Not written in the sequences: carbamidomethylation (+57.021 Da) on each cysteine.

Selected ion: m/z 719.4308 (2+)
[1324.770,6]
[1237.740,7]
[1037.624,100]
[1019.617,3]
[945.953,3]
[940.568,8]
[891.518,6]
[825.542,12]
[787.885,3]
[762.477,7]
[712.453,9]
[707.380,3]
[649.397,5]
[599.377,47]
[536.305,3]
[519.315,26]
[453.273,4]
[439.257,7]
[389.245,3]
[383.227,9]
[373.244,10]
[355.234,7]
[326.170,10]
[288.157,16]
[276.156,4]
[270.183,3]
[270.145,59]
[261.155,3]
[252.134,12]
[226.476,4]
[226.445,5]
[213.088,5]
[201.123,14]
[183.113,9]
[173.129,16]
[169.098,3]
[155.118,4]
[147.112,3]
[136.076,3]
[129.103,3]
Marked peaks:
| m/z | ion |
|---|---|
| 147.112 | y(1) |
| 276.156 | y(2) |
| 389.245 | y(3) |
| 599.377 | y(5) |
| 712.453 | y(6) |
| 825.542 | y(7) |
| 940.568 | y(8) |
| 1037.624 | y(9) |
| 519.315 | y(9)++ |
| 1237.740 | y(11) |
| 1324.770 | y(12) |
| 201.123 | b(2) |
| 288.157 | b(3) |
| 129.103 | y(1)-H2O |
| 1019.617 | y(9)-H2O |
| 183.113 | b(2)-H2O |
| 270.145 | b(3)-H2O |
| 383.227 | b(4)-H2O |
| 173.129 | a(2) |
| 213.088 | internal-PD |
| 326.170 | internal-LPD |
| 439.257 | internal-LPDL |
| 453.273 | internal-PLLE |
| 536.305 | internal-PDLLP |
Top candidate: ISSLPDLLPLLEK - 0.99
Mods: none
Theoretical neutral mass: 1436.8490 Da
Precursor mass error: -1.4 ppm
Explained intensity: 82%
Bonds covered: 11 of 12
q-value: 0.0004
Residues the ladder does not order: P9-L10

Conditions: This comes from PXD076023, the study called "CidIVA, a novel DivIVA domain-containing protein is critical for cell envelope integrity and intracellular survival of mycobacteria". The study examines the function of DivIVA-domain proteins of Mycobacterium smegmatis, here the interaction partners of Msm5083 in lipid biogenesis. Anti-FLAG immunoprecipitates from a strain expressing 3XFLAG-tagged Msm5083 and from a control strain carrying the empty 3XFLAG vector, both grown 12 h, were compared in four biological replicates each. FLAG immunoprecipitation from cell lysates; reduction with TCEP, alkylation with iodoacetamide, trypsin digestion 16 h at 37 °C, C18 cleanup; LC-MS/MS on Orbitrap, Proteome Discoverer results. Experimental condition: organism: Mycobacterium smegmatis; material: cell lysate immunoprecipitate; treatment: anti-FLAG pull-down; time: 12 h growth. Proteins were digested with trypsin. Instrument: orbitrap; fragmentation: HCD.